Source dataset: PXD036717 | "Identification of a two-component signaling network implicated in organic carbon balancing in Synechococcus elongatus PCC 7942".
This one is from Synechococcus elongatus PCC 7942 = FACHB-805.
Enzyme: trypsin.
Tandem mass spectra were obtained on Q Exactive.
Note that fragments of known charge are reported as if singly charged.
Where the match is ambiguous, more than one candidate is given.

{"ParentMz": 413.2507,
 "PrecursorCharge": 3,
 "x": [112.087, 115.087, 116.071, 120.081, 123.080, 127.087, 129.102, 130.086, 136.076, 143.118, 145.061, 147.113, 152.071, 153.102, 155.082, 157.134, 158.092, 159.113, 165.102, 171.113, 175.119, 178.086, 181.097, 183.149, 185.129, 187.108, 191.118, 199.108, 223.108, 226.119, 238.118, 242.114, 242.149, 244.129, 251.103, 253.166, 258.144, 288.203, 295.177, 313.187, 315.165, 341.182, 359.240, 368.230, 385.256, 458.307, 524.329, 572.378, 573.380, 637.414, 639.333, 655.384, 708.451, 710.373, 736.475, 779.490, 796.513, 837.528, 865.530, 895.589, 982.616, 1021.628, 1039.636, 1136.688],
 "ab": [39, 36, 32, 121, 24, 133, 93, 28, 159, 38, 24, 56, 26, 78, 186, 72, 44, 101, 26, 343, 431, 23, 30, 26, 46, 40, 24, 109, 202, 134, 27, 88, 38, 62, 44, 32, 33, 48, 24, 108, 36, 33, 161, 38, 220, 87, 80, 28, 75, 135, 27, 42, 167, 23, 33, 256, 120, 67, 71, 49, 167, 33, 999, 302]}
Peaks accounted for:
  175.12 y1+ +R
  288.20 y2+ +L
  385.26 y3+ +P
  796.51 y7+
  895.59 y8+ +V
  982.62 y9+ +S
  1039.64 y10+ +G
  1136.69 y11+ +P
  199.11 b2+ +TP
  158.09 y1-NH3+
  368.23 y3-NH3+
  524.33 y4-NH3+
  637.41 y5-NH3+
  708.45 y6-NH3+
  779.49 y7-NH3+
  1021.63 y10-H2O+
  181.10 b2-H2O+
  238.12 b3-H2O+
  171.11 a2+
  127.09 int(PG-CO)
  145.06 int(GS)
  155.08 int(PG)
  157.13 int(AL-CO)
  159.11 int(SV-CO)
  185.13 int(AL)
  187.11 int(SV)
  226.12 int(GSV-H2O)
  242.11 int(PGS)
  242.15 int(VAA)
  244.13 int(GSV)
  258.14 int(SVA)
  315.17 int(GSVA)
  341.18 int(PGSV)
  112.09 imm(R-NH3)
Shortlist:
1) TPGSVAALRPLR [high, 99%]
Share of listed intensity explained: 72%
Cleavages seen: 8 of 11
Protein: Cell shape-determining protein MreB (mreB, Q31RI7)
Location: 62-73
Species: Synechococcus elongatus